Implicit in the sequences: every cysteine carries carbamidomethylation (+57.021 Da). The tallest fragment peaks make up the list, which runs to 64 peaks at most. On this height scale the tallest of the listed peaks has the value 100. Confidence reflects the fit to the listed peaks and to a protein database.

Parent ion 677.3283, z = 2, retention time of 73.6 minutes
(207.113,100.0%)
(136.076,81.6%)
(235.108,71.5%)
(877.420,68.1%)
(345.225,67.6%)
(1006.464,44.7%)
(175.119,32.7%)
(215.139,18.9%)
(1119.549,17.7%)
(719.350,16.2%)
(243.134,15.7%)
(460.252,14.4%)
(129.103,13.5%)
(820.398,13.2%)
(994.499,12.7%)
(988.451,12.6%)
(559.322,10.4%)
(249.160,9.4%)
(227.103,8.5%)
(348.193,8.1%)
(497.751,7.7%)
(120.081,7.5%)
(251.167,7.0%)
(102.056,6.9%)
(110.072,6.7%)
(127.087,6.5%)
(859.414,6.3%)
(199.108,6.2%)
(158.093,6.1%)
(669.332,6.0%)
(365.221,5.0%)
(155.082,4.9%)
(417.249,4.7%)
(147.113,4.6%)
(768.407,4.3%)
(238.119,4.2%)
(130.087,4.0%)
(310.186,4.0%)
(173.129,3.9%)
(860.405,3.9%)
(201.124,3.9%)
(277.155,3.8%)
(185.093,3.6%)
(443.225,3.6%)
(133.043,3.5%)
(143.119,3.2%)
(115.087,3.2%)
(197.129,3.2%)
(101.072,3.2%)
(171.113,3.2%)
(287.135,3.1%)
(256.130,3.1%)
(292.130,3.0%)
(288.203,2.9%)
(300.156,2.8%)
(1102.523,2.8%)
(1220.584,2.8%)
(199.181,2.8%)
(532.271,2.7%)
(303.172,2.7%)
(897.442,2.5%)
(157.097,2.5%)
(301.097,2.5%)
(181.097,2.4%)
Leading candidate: AYLEGTCVDGLR 0.99
Formula: C57H92N16O20S
Backbone bonds with an ion: 10 of 11
Observed mass: 1352.642 Da
Stretches of unproven order: A1-Y2
Fragment ions: 102.056 (E immonium) | 133.043 (C(cam) immonium) | 136.076 (Y immonium) | 143.119 (int GL-28) | 158.093 (y1-17) | 171.113 (int GL) | 175.119 (y1) | 207.113 (a2) | 215.139 (int LE-28) | 235.108 (b2) | 243.134 (int LE) | 249.160 (int YL-28) | 277.155 (int YL) | 288.203 (y2) | 300.156 (int LEG) | 345.225 (y3) | 348.193 (b3) | 443.225 (y4-17) | 460.252 (y4) | 559.322 (y5) | 719.350 (y6) | 820.398 (y7) | 859.414 (y8-18) | 877.420 (y8) | 988.451 (y9-18) | 1006.464 (y9) | 1102.523 (y10-17) | 1119.549 (y10)

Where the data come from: organism=Homo sapiens. Experimental condition: material: peripheral blood mononuclear cells; treatment: untreated control; extract: cytoplasmic proteins; method: LC-MS/MS, Q Exactive. Precursor fragmentation: HCD.